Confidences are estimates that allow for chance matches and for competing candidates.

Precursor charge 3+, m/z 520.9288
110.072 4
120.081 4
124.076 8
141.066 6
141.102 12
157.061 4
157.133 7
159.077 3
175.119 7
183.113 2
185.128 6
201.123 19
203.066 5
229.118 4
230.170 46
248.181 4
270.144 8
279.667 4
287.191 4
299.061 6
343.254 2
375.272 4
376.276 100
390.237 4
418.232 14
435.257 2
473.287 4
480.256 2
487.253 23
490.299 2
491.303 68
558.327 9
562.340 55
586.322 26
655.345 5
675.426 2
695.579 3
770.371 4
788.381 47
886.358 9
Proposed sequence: [TMT6plex]-GMS[Phospho]VSDLADK[TMT6plex]
P(correct): 90%
Also possible: [TMT6plex]-GMSVS[Phospho]DLADK[TMT6plex] (prob. 5%)
The site of the modification is ambiguous.
Molecular formula: C57[13C]8H112N13[15N]2O24PS; Theoretical neutral mass: 1559.7672 Da; Matched intensity: 81%; Bonds covered: 6 of 9; Protein match: MICOS complex subunit MIC60 (IMMT, Q16891); Position in protein: 386-395; Neutral mass: 1559.765 Da
Peak annotations (first sequence): int LA-CO at 157.133, int LA at 185.128, int DL-CO at 201.123, int SD at 203.066, int DL at 229.118, whole tag at 230.170, b1 at 287.191, y1 at 376.276, a2 at 390.237, b2 at 418.232, y2-H2O at 473.287, b3-H3PO4 at 487.253, y2 at 491.303, y3 at 562.340, b4-H3PO4 at 586.322, y4 at 675.426, b6-H3PO4 at 788.381, b6 at 886.358

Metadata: Source organism: Homo sapiens. Conditions of this sample: strain: MCF-7; material: cells; mixed conditions: estrogen; estrogen plus rapamycin. Acquisition instrument: Q Exactive.